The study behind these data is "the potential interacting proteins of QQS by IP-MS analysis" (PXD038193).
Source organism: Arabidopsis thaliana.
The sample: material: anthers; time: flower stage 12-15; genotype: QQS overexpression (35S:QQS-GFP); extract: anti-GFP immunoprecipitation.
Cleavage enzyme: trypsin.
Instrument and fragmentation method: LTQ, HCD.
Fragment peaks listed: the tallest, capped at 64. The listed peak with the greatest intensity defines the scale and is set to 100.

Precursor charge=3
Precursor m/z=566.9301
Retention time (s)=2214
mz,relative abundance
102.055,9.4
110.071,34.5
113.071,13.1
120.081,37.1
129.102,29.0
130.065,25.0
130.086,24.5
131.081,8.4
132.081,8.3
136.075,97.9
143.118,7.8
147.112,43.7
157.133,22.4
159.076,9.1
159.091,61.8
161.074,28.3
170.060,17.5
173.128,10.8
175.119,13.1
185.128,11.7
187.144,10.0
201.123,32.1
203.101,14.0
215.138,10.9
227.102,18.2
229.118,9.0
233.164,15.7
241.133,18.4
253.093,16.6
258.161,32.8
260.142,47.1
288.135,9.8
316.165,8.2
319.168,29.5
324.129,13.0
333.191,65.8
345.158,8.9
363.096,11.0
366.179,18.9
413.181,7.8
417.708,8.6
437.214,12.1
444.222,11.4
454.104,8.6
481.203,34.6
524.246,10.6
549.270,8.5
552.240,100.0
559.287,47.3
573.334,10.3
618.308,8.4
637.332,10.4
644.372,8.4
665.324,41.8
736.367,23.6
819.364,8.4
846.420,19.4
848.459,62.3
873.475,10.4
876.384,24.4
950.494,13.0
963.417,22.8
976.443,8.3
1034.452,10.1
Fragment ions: b5 at 552.240 | Imm-Y at 136.075 | y2 at 333.191 | Imm-W at 159.091 | y4 at 559.287 | y1 at 147.112 | b6 at 665.324 | b4 at 481.203 | Imm-H at 110.071 | a2 at 201.123 | y1-H2O at 129.102 | y1-NH3 at 130.086 | y7 at 876.384 | b7 at 736.367 | y8 at 963.417 | int(AI-CO) at 157.133 | b3 at 366.179 | int(PE) at 227.102 | int(HD) at 253.093 | int(HDA) at 324.129 | int(LHDA) at 437.214 | int(AI) at 185.128 | y3-H2O at 444.222 | a5 at 524.246 | a6 at 637.332 | y9 at 1034.452 | Imm-E at 102.055 | int(AS) at 159.076 | b2 at 229.118 | int(AS-CO) at 131.081 | y6 at 819.364 | y2-NH3 at 316.165 | int(PEW) at 413.181
Candidate: DLHDAIASGN(-17.03)YPEWK, 70%